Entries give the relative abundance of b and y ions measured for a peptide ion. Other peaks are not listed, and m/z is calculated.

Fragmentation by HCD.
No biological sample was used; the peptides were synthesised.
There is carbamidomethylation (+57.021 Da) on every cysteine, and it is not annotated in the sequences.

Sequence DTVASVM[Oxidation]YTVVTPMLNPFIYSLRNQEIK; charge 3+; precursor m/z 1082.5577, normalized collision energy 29
147.113,13 [y1] 217.082,17 [b2] 260.197,18 [y2]
316.150,42 [b3] 387.187,21 [b4] 474.219,16 [b5]
754.417,23 [y12++] 982.027,100 [y16++] 1032.551,71 [y17++]
1082.085,72 [y18++] 1131.619,18 [y19++] 1150.621,26 [y9]
1182.143,28 [y20++] 1263.675,31 [y21++] 1337.193,28 [y22++]
1430.243,16 [y24++] 1507.827,33 [y12]

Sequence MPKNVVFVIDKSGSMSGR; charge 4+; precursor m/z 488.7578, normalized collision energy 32
175.119,21 [y1] 229.101,1 [b2] 232.140,4 [y2]
285.657,6 [b5++] 319.172,16 [y3] 335.191,6 [b6++]
405.200,39 [y8++] 408.725,3 [b7++] 450.213,6 [y4]
458.260,3 [b8++] 462.714,53 [y9++] 471.238,9 [b4]
519.256,100 [y10++] 537.245,6 [y5] 568.790,55 [y11++]
570.307,61 [b5] 572.315,5 [b10++] 575.310,4 [y16+++]
594.266,31 [y6] 607.661,6 [y17+++] 636.363,2 [b11++]
642.324,71 [y12++] 669.375,21 [b6] 681.298,75 [y7]
691.858,5 [y13++] 741.393,2 [y14++] 798.414,5 [y15++]
809.393,17 [y8] 816.444,13 [b7] 915.512,2 [b8]
924.420,27 [y9] 1037.504,14 [y10] 1136.573,1 [y11]

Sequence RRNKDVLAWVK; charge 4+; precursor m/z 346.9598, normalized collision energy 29
147.113,24 [y1] 157.108,1 [b2++] 214.130,1 [b3++]
216.634,1 [y3++] 224.130,6 [b5+++] 246.181,32 [y2]
257.152,1 [b6+++] 278.177,3 [b4++] 294.847,1 [b7+++]
313.210,1 [b2] 318.526,1 [b8+++] 335.691,100 [b5++]
380.553,1 [b9+++] 385.225,18 [b6++] 427.252,1 [b3]
432.261,21 [y3] 441.767,19 [b7++] 477.286,18 [b8++]
503.298,33 [y4] 570.325,3 [b9++] 616.382,3 [y5]

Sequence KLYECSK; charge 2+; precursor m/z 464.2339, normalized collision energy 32
147.113,39 [y1] 234.145,15 [y2] 394.175,42 [y3]
523.218,21 [y4] 686.281,100 [y5] 781.355,11 [b6]
799.365,82 [y6]

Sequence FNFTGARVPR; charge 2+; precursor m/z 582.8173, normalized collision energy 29
175.119,40 [y1] 262.119,100 [b2] 272.172,29 [y2]
328.204,6 [y6++] 371.240,15 [y3] 378.727,6 [y7++]
409.187,19 [b3] 452.262,29 [y8++] 509.283,25 [y9++]
655.400,6 [y6] 756.448,15 [y7] 794.394,19 [b7]
893.463,23 [b8] 903.516,6 [y8] 990.516,14 [b9]

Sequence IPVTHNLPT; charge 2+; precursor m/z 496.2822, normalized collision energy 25
120.066,1 [y1] 211.144,5 [b2] 217.118,100 [y2]
310.213,1 [b3] 330.202,2 [y3] 331.685,9 [b6++]
388.227,9 [b7++] 391.214,1 [y7++] 411.260,1 [b4]
436.753,6 [b8++] 439.740,53 [y8++] 444.245,1 [y4]
548.319,2 [b5] 581.304,1 [y5] 662.362,34 [b6]
682.352,4 [y6] 775.446,67 [b7] 781.420,8 [y7]
878.473,18 [y8]

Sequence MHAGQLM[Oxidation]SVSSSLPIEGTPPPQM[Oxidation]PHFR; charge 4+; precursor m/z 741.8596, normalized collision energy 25
175.119,4 [y1] 269.107,3 [b2] 322.187,3 [y2]
374.855,2 [y9+++] 393.175,5 [b7++] 436.691,6 [b8++]
464.727,4 [y7++] 486.225,11 [b9++] 513.253,12 [y8++]
525.224,5 [b5] 540.605,44 [y14+++] 556.299,11 [y4]
561.779,100 [y9++] 612.303,6 [y10++] 616.774,8 [b12++]
636.321,4 [y17+++] 638.308,11 [b6] 640.814,9 [y11++]
673.316,9 [b13++] 698.354,3 [y19+++] 703.334,5 [y5]
705.335,18 [y12++] 721.842,4 [b14++] 727.365,3 [y20+++]
761.877,4 [y13++] 778.384,6 [b15++] 785.343,7 [b7]
810.404,80 [y14++] 866.946,4 [y15++] 910.462,5 [y16++]
928.446,7 [y7] 953.978,6 [y17++] 970.466,5 [b19++]
971.444,7 [b9] 997.494,18 [y18++] 1025.499,11 [y8]
1122.551,27 [y9] 1232.540,6 [b12] 1280.620,4 [y11]
1345.624,17 [b13]

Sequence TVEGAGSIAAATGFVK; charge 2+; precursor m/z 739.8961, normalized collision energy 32
147.113,8 [y1] 201.123,75 [b2] 246.181,11 [y2]
330.166,10 [b3] 387.187,9 [b4] 393.250,7 [y3]
450.271,25 [y4] 458.225,4 [b5] 515.246,3 [b6]
551.319,33 [y5] 602.278,2 [b7] 622.356,36 [y6]
639.838,1 [y14++] 693.393,49 [y7] 764.430,100 [y8]
877.514,40 [y9] 928.473,1 [b11] 964.546,30 [y10]
1021.568,82 [y11] 1092.605,20 [y12] 1149.626,57 [y13]
1278.669,55 [y14]

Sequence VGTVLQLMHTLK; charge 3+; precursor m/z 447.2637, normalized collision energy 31
147.113,29 [y1] 157.097,32 [b2] 249.655,3 [y4++]
258.145,33 [b3] 260.197,11 [y2] 315.176,1 [y5++]
357.213,4 [b4] 361.245,29 [y3] 371.718,3 [y6++]
435.747,11 [y7++] 470.297,1 [b5] 492.289,47 [y8++]
498.303,54 [y4] 541.823,15 [y9++] 592.347,6 [y10++]
597.339,4 [b11++] 620.858,22 [y11++] 629.344,65 [y5]
742.428,100 [y6] 870.487,80 [y7] 983.571,78 [y8]
1082.639,8 [y9]

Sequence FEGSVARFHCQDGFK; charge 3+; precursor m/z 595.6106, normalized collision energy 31
147.113,21 [y1] 277.118,19 [b2] 294.181,3 [y2]
334.140,4 [b3] 351.203,12 [y3] 466.230,4 [y4]
520.240,3 [b5] 591.277,3 [b6] 633.296,9 [y10++]
682.830,8 [y11++] 726.346,9 [y12++] 754.857,100 [y13++]
819.378,33 [y14++] 819.860,26 [b14++]

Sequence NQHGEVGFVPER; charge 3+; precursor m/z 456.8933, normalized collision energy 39
175.119,49 [y1] 201.111,15 [y3++] 243.109,1 [b2]
304.162,14 [y2] 380.168,9 [b3] 401.214,100 [y3]
437.189,6 [b4] 500.283,21 [y4] 566.232,17 [b5]
647.351,7 [y5] 665.300,5 [b6] 704.373,10 [y6]
722.322,15 [b7] 869.390,4 [b8]

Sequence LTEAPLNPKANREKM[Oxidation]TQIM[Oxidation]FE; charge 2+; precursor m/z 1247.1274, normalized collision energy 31
215.139,100 [b2] 295.129,27 [y2] 344.182,88 [b3]
415.219,80 [b4] 442.164,56 [y3] 512.271,42 [b5]
625.356,42 [b6] 739.398,43 [b7] 781.936,20 [b14++]
970.007,47 [b17++] 1026.549,27 [b18++] 1035.583,17 [b10]
1075.540,13 [y18++]

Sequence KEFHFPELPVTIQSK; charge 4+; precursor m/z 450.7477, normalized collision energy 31
147.113,6 [y1] 234.145,20 [y2] 238.147,1 [y4++]
258.145,1 [b2] 271.640,1 [b4++] 288.671,4 [y5++]
345.174,28 [b5++] 362.203,25 [y3] 386.732,3 [y7++]
393.700,4 [b6++] 405.213,1 [b3] 458.222,46 [b7++]
475.287,25 [y4] 514.764,100 [b8++] 542.272,14 [b4]
563.290,19 [b9++] 576.335,71 [y5] 612.824,4 [b10++]
675.404,7 [y6] 689.341,17 [b5] 772.456,4 [y7]
786.393,4 [b6] 915.436,16 [b7] 1028.520,10 [b8]